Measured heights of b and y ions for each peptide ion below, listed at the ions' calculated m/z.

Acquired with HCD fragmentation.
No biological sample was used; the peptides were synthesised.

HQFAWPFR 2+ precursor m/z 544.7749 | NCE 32
175.119 13 y1
266.125 47 b2
322.187 1 y2
413.193 7 b3
419.240 26 y3
476.245 1 y7^2
484.230 6 b4
605.319 13 y4
670.310 5 b5
676.357 28 y5
823.425 100 y6
951.484 60 y7

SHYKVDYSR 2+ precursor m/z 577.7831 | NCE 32
175.119 17 y1
225.098 100 b2
388.162 34 b3
425.214 24 y3
465.738 3 y7^2
516.257 3 b4
534.267 17 y8^2
540.241 13 y4
639.310 31 y5
730.352 5 b6
767.405 59 y6
930.468 99 y7
980.447 3 b8

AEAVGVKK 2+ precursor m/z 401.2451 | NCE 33
147.113 38 y1
201.087 100 b2
265.687 5 y5^2
272.124 32 b3
275.208 54 y2
301.205 4 y6^2
365.727 2 y7^2
374.276 5 y3
428.214 1 b5
431.298 63 y4
530.366 37 y5
601.403 93 y6
730.446 21 y7